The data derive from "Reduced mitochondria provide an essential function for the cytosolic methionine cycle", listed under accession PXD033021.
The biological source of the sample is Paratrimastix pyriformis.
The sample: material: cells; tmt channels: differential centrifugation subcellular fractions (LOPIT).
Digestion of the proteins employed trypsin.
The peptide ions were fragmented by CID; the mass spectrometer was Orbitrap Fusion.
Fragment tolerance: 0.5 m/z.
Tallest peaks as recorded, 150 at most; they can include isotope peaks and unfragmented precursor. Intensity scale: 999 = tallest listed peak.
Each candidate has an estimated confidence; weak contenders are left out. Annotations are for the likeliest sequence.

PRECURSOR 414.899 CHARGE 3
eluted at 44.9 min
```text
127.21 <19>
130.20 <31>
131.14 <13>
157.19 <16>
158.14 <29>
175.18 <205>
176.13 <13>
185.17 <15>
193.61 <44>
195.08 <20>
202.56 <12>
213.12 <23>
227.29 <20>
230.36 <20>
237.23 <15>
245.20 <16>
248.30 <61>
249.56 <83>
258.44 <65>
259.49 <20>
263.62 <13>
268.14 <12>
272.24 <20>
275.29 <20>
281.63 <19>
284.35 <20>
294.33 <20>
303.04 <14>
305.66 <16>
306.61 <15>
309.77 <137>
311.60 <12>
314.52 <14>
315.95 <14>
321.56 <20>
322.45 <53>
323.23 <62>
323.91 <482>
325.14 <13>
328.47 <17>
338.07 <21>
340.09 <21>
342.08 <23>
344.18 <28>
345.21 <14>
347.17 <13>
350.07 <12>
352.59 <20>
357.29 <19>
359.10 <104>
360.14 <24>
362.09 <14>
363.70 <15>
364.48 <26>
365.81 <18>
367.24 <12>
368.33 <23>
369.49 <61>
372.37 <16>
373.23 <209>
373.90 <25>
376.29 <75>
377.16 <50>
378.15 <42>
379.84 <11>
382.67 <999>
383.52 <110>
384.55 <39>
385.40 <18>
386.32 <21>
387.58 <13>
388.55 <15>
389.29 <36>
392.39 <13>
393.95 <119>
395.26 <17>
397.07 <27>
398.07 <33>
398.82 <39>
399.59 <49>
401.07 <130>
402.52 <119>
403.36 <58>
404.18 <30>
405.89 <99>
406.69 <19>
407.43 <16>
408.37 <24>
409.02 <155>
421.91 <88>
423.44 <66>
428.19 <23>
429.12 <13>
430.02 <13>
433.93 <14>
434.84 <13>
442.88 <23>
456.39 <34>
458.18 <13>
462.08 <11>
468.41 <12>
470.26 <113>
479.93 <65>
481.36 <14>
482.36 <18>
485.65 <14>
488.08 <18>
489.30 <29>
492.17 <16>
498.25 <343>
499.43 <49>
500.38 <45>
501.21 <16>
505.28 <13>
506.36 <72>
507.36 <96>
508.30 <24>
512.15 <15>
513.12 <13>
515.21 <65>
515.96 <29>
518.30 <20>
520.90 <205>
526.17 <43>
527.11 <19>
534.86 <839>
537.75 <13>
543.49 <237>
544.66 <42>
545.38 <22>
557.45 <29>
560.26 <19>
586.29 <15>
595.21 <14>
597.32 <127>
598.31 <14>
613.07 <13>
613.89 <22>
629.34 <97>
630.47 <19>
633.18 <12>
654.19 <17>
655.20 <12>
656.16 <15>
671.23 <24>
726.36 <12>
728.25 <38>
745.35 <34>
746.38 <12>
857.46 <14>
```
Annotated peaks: 175.18 y1; 249.56 y4 2+; 323.91 b3 2+; 373.23 b4 2+; 386.32 b1; 401.07 y3; 409.02 p-H2O 3+; 421.91 b5 2+; 470.26 b6 2+; 489.30 a2; 498.25 y4; 499.43 y4 iso1; 534.86 b7 2+; 597.32 y5; 598.31 y5 iso1; 629.34 b3-NH3; 630.47 b3-NH3 iso1; 745.35 b4; 746.38 b4 iso1
Candidates:
  [TMT6plex]-RMEVPPER 99%
Monoisotopic mass: 1241.6753 Da
Bond coverage: 6 of 7
Precursor neutral mass: 1241.675 Da